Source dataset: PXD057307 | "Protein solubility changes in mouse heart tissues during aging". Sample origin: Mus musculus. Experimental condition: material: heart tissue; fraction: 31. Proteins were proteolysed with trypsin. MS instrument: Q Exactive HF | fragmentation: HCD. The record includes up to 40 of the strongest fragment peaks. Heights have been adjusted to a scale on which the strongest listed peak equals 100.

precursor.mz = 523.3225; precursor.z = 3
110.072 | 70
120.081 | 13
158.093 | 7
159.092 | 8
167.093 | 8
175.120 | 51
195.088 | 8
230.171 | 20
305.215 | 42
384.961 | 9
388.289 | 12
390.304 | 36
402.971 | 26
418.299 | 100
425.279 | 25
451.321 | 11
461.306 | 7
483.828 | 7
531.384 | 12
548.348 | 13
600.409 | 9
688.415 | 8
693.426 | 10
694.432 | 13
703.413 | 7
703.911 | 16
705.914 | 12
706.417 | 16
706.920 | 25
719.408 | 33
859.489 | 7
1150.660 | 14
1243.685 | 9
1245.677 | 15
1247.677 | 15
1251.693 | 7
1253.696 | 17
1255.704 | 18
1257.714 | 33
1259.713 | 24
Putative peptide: (tmtpro)-IWDLK(tmtpro)ER - likely
Neutral mass: 1566.946 Da
Ion assignments:
y1-NH3 158.093
immonium W 159.092
y1 175.120
whole tag 305.215
a1 390.304
b1 418.299
y4 2+ 425.279
b6-H2O 2+ 688.415
b3 719.408
y6 1150.660